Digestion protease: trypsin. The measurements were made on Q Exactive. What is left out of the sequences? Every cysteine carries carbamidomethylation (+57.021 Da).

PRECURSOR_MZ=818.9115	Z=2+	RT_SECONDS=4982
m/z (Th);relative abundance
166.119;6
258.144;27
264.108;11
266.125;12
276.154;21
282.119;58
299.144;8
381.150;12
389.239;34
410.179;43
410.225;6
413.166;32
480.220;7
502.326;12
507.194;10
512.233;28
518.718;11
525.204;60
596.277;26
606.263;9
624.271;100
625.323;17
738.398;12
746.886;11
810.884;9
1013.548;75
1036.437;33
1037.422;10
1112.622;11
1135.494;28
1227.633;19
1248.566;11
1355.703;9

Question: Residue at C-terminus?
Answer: Lysine [K].

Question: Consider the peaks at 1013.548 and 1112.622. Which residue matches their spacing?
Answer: The separation is 99.074, consistent with valine (V) at residue mass 99.068.

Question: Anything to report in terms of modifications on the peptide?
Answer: No, none.

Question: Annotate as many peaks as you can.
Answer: 276.15 y2; 389.24 y3; 502.33 y4; 1013.55 y9; 1112.62 y10; 1227.63 y11; 1355.70 y12; 746.89 y13^2+; 282.12 b3; 410.18 b4; 525.20 b5; 624.27 b6; 1036.44 b10; 518.72 b10^2+; 1135.49 b11; 1248.57 b12; 258.14 y2-H2O; 264.11 b3-H2O; 507.19 b5-H2O; 606.26 b6-H2O; 596.28 a6; 266.13 int. HQ; 381.15 int. HQD; 413.17 int. PAED; 480.22 int. HQDV; 512.23 int. PAEDV

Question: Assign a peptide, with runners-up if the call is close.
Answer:
#1 SGHQDVPAEDVIIEK	secure, 99%

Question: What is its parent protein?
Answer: Peptidyl-prolyl cis-trans isomerase (ppiB, Q9I2U9), residues 145 to 159.

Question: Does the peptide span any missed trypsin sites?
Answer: None present.

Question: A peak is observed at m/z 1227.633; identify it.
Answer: The ion y11 gives the peak at m/z 1227.633; it corresponds to the last 11 residues (DVPAEDVIIEK), charge 1+.